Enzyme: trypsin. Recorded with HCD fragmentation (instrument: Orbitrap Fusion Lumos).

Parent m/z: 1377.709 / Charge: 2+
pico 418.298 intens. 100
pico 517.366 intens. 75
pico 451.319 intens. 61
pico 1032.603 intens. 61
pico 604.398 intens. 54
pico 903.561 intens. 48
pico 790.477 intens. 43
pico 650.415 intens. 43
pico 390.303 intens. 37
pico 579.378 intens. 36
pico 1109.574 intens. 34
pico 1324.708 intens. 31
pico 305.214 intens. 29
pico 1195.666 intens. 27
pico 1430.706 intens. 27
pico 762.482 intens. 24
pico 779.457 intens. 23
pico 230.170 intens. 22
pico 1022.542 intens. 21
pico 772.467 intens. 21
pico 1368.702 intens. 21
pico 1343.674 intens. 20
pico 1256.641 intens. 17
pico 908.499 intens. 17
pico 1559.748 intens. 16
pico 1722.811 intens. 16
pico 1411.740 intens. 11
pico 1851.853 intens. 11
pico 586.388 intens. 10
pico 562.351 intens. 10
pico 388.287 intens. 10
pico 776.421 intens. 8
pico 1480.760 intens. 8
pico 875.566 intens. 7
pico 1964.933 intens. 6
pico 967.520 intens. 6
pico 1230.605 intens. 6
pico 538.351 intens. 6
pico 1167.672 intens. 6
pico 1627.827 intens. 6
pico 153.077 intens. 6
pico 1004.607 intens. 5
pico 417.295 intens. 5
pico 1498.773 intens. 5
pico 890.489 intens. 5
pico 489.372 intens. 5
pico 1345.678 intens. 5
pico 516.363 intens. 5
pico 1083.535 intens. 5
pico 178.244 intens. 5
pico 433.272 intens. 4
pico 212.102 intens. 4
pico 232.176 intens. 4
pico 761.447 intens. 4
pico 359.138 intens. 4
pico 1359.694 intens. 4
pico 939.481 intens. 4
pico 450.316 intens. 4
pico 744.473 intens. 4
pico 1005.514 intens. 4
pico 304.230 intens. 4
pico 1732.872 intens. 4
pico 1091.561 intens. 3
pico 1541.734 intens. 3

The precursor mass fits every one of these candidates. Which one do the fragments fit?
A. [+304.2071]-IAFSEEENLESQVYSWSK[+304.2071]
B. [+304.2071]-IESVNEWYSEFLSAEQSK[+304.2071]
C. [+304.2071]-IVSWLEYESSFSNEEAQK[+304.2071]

[+304.2071]-IVSWLEYESSFSNEEAQK[+304.2071], labeled C.

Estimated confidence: 0.99
Assigned peaks: whole tag = 305.21, a1 = 390.30, b1 = 418.30, y1 = 451.32, a2 = 489.37, b2 = 517.37, y2-NH3 = 562.35, y2 = 579.38, b3-H2O = 586.39, b3 = 604.40, y3 = 650.42, y4-H2O = 761.45, a4 = 762.48, b4-H2O = 772.47, y4 = 779.46, b4 = 790.48, a5 = 875.57, y5-H2O = 890.49, b5 = 903.56, y5 = 908.50, a6 = 1004.61, y6-NH3 = 1005.51, y6 = 1022.54, b6 = 1032.60, y7-H2O = 1091.56, y7 = 1109.57, a7 = 1167.67, b7 = 1195.67, y8 = 1256.64, b8 = 1324.71, y9 = 1343.67, precursor-H2O 2+ = 1368.70, b9 = 1411.74, y10 = 1430.71, b10-H2O = 1480.76, b10 = 1498.77, y11-H2O = 1541.73, y11 = 1559.75, b11-H2O = 1627.83, y12 = 1722.81, b12 = 1732.87, y13 = 1851.85, y14 = 1964.93